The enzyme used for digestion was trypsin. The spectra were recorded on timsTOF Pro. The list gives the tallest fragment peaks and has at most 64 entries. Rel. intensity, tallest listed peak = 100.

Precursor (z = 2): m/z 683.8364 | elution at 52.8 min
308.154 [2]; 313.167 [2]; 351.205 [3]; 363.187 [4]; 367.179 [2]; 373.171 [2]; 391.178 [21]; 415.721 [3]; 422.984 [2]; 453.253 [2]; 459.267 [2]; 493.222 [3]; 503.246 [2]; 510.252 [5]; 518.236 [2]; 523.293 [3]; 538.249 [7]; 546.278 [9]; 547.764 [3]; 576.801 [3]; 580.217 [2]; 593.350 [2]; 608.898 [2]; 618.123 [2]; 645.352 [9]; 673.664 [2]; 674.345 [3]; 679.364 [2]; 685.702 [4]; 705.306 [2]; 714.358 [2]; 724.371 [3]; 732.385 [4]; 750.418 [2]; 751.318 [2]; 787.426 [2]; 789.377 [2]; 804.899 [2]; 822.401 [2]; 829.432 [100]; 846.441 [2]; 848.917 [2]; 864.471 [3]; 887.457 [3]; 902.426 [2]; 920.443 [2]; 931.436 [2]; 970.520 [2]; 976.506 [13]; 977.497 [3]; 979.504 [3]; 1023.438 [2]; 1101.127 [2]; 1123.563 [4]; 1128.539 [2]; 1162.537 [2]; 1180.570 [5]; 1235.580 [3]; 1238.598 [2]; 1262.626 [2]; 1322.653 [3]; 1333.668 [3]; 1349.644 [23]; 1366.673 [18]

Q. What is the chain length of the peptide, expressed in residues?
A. Number of residues: 12.

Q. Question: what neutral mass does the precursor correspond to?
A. 1365.658 Da, found by subtracting 1.00728 from the m/z and multiplying the difference by 2.

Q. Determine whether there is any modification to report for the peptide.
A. No, none.

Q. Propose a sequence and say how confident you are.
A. WGFFPSVGGAWR
Match confidence: 99%

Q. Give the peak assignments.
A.
546.278,y5+
645.352,y6+
732.385,y7+
829.432,y8+
976.506,y9+
1123.563,y10+
1180.570,y11+
391.178,b3+
538.249,b4+
714.358,y7-H2O+
373.171,b3-H2O+
363.187,a3+
510.252,a4+
1366.673,precursor+

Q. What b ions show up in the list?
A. b3 and b4.

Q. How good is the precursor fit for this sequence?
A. The calculated value is m/z 683.8382, and the resulting error is -2.6 ppm.